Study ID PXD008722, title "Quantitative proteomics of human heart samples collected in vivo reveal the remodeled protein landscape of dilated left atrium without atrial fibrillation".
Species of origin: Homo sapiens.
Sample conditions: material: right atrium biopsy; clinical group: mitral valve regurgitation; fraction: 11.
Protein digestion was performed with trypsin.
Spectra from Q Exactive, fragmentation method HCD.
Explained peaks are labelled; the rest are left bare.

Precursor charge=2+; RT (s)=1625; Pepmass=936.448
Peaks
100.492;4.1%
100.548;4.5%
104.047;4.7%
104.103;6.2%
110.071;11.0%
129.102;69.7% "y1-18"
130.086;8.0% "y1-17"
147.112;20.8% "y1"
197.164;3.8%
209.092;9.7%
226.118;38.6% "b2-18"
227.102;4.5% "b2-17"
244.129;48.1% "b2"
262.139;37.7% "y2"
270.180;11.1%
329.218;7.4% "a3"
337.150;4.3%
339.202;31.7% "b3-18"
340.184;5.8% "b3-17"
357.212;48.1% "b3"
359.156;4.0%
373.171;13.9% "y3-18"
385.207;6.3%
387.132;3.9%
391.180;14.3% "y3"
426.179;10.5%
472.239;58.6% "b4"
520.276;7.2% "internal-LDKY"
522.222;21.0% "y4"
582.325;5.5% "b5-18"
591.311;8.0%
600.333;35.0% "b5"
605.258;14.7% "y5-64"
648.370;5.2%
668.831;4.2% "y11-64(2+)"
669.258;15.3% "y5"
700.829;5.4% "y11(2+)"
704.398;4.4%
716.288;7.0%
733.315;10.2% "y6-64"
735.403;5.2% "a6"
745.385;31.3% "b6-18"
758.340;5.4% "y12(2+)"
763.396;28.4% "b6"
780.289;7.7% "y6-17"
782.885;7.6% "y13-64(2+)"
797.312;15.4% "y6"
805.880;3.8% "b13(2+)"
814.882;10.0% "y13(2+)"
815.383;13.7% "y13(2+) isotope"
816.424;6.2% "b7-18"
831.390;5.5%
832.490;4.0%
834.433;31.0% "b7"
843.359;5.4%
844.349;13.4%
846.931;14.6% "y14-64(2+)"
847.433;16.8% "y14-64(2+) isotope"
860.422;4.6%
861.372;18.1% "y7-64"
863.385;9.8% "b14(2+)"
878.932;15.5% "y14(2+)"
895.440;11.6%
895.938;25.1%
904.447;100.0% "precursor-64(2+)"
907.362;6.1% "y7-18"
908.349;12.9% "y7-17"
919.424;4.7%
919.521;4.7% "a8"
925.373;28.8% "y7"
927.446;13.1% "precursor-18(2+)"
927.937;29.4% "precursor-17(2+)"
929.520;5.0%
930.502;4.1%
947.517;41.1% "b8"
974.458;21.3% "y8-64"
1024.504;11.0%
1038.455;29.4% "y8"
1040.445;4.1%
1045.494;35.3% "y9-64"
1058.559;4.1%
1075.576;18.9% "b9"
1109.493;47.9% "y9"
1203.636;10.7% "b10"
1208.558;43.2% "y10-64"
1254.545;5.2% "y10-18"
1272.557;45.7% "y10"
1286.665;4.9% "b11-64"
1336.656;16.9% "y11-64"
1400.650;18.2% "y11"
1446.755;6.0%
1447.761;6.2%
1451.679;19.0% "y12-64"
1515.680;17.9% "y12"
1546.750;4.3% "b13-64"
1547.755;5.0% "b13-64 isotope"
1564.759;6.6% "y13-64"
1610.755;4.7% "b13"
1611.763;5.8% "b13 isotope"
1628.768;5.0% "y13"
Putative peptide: DKLDKYAIQQM(ox)MEDK (prob. 0.98)
Modifications: oxidation on M11
Chemical formula: C79H130N20O28S2
Theoretical neutral mass: 1870.8805 Da
Explained intensity: 86%
Bond coverage: 14 of 14
Observed mass: 1870.881 Da